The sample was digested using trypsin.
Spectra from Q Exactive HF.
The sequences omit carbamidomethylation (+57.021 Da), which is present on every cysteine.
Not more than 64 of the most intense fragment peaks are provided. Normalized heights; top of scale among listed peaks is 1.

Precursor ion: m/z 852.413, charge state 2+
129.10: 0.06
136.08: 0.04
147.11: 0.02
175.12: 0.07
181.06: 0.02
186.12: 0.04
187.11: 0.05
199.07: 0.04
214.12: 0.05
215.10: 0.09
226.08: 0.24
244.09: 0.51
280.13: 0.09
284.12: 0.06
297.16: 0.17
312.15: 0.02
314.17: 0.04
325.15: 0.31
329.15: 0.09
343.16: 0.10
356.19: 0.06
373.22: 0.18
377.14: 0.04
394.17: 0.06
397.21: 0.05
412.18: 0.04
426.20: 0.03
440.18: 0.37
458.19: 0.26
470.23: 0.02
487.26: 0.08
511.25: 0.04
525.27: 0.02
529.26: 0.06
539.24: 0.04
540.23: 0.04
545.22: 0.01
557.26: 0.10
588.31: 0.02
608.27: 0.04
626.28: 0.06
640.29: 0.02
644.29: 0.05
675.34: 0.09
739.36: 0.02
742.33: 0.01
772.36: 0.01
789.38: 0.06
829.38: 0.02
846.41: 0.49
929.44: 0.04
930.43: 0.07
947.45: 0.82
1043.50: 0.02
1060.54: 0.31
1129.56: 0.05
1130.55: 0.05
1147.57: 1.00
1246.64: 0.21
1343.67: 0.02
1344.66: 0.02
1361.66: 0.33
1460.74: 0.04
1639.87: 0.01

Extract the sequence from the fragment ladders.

Given a precursor m/z of 852.413 and a charge of 2+, the neutral mass equals 1702.811 Da.

Reading the y ions from the C-terminus, with water plus a proton (19.018) as the start:
y1 175.12: +156.10 = R
y3 373.22: +198.10 = a gap, perhaps P + T
y4 487.26: +114.04 = N
y5 588.31: +101.05 = T
y6 675.34: +87.03 = S
y7 789.38: +114.04 = N
y8 846.41: +57.03 = G
y9 947.45: +101.04 = T
y10 1060.54: +113.09 = L/I
y11 1147.57: +87.03 = S
y12 1246.64: +99.07 = V
y13 1361.66: +115.02 = D
y14 1460.74: +99.08 = V
From the end of the y ladder to the whole peptide (MH+): 243.08 = a gap, perhaps D + Q, or E + N

From the N-terminus, the b series, with one proton (1.007) as its origin:
b2 244.09: +243.08 = a gap, perhaps D + Q, or E + N, or G + W
b3 343.16: +99.07 = V
b4 458.19: +115.03 = D
b5 557.26: +99.07 = V
b6 644.29: +87.03 = S

Sequence with mass gaps: {243.08}VDVSLTGNSTN{198.10}R. Leu and Ile weigh the same, so both are written L.

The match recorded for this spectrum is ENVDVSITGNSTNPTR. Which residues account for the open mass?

The gap of 243.08 is EN, calculated 243.086.
The gap of 198.10 is PT, calculated 198.100.
Its calculated mass is 1702.812 Da, and the precursor gives 1702.811.

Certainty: very high, 99%
What each peak is:
175.12,y1
186.12,internal NV-CO
187.11,internal VS
214.12,internal NV
215.10,internal VD
226.08,b2-H2O
244.09,b2
314.17,internal VDV
325.15,b3-H2O
329.15,internal NVD
343.16,b3
356.19,y3-NH3
373.22,y3
440.18,b4-H2O
458.19,b4
470.23,y4-NH3
487.26,y4
529.26,a5
539.24,b5-H2O
540.23,b5-NH3
557.26,b5
588.31,y5
626.28,b6-H2O
644.29,b6
675.34,y6
739.36,b7-H2O
772.36,y7-NH3
789.38,y7
829.38,y8-NH3
846.41,y8
929.44,y9-H2O
930.43,y9-NH3
947.45,y9
1043.50,y10-NH3
1060.54,y10
1129.56,y11-H2O
1130.55,y11-NH3
1147.57,y11
1246.64,y12
1343.67,y13-H2O
1361.66,y13
1460.74,y14